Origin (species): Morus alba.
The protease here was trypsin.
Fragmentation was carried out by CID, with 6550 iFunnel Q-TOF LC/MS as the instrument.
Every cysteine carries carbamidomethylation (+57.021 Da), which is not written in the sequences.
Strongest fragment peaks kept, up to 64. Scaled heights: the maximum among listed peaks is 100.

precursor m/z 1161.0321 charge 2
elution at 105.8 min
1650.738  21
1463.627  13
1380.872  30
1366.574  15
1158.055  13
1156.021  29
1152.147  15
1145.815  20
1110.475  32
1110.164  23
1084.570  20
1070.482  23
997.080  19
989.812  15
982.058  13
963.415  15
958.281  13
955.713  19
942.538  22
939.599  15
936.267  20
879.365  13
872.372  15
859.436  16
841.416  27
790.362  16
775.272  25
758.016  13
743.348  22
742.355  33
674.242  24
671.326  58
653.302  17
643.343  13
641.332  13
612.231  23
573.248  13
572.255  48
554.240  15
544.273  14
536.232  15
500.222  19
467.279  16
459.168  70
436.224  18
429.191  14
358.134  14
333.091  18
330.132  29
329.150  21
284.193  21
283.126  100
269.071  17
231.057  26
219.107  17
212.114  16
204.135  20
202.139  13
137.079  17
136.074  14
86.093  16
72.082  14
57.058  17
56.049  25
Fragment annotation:
- 283.13: y2 +TY
- 1366.57: y11
- 1650.74: y14 +AVN
- 231.06: b2 +DD
- 330.13: b3 +V
- 459.17: b4 +E
- 572.26: b5 +L
- 671.33: b6 +V
- 742.36: b7 +A
- 841.42: b8 +V
- 1070.48: b10 +ND
- 674.24: y5-18
- 1463.63: y12-17
- 554.24: b5-18
- 653.30: b6-18
- 284.19: int(LVA)
- 72.08: V immonium
- 86.09: L/I immonium
- 136.07: Y immonium
Candidates, best first:
- DDVELVAVNDPFITTDYMTY (99%)
Mods: none
Elemental formula: C104H153N21O37S
Calculated mass: 2320.0457 Da
Share of listed intensity explained: 42%
Cleavages seen: 10 of 19
Protein: Glyceraldehyde-3-phosphate dehydrogenase (L484_006912, W9SF99)